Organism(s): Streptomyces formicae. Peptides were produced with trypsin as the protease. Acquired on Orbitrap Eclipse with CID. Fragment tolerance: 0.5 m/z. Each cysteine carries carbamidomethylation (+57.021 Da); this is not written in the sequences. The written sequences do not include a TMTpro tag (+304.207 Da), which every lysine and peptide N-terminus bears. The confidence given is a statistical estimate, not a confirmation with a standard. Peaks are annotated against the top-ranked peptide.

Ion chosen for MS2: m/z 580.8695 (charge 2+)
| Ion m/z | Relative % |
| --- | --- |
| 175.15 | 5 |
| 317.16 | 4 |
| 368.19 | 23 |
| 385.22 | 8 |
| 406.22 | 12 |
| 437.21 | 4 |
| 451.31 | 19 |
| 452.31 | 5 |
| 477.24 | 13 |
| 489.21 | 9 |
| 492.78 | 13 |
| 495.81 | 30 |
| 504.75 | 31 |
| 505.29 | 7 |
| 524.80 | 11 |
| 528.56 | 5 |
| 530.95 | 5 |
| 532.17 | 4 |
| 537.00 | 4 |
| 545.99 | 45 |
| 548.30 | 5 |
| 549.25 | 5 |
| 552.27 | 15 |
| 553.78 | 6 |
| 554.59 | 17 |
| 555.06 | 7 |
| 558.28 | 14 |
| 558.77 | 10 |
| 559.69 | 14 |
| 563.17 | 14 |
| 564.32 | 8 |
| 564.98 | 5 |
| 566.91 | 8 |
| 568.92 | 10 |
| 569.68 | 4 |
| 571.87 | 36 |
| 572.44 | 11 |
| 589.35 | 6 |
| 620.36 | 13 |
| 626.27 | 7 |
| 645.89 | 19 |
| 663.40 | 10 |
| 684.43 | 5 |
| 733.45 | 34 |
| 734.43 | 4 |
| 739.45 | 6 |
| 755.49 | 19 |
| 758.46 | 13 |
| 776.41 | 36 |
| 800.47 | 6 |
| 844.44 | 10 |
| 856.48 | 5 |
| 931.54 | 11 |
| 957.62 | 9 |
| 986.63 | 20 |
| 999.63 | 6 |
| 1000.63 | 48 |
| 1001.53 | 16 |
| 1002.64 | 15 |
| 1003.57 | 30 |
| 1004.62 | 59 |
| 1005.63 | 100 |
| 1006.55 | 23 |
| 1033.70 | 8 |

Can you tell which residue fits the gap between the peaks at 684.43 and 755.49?
gap=71.06; residue=alanine (A); residue mass=71.04

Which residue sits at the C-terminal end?
The residue is arginine (R).

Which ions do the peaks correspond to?
y1 (175.15); y3 (385.22); y6 (684.43); y7 (755.49); b1 (406.22); b2 (477.24); b4 (663.40); b5 (776.41); b7 (986.63); y3-NH3 (368.19); b3-H2O (558.28); b5-H2O (758.46); a3 (548.30); parent-H2O 2+ (571.87)

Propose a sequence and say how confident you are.
TAVSLPIR (98%)

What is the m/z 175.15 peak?
The peak at m/z 175.15 is y1: the last residue (R), charge 1+.

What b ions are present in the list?
b1, b2, b4, b5 and b7.